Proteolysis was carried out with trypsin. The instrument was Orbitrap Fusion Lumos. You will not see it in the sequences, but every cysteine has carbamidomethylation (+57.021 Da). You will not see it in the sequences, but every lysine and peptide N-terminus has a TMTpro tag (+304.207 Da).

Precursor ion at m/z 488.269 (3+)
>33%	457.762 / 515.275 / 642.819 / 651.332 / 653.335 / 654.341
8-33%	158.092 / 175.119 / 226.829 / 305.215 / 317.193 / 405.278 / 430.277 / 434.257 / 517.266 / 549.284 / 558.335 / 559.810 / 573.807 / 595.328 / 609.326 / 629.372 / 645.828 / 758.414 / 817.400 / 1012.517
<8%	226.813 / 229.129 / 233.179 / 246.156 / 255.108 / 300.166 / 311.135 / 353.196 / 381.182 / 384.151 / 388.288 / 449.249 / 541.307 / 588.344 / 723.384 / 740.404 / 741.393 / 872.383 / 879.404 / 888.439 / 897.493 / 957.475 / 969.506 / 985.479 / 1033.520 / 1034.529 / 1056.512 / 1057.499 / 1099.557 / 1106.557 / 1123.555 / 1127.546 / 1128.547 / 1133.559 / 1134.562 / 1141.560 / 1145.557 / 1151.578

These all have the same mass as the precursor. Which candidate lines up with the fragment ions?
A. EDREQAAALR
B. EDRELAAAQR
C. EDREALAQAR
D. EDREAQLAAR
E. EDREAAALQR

D (EDREAQLAAR).

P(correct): 0.99
Fragment ions: 175.119: y1, 246.156: y2, 317.193: y3, 430.277: y4, 558.335: y5, 629.372: y6, 758.414: y7, 457.762: y8^2+, 515.275: y9^2+, 434.257: b1, 549.284: b2, 353.196: b3^2+, 1033.520: b6, 517.266: b6^2+, 573.807: b7^2+, 609.326: b8^2+, 158.092: y1-17, 229.129: y2-17, 300.166: y3-17, 541.307: y5-17, 740.404: y7-18, 741.393: y7-17, 897.493: y8-17, 449.249: y8-17^2+, 1012.517: y9-17, 817.400: b4-17, 888.439: b5-17, 305.215: tag ion, 1034.529: b6 M+1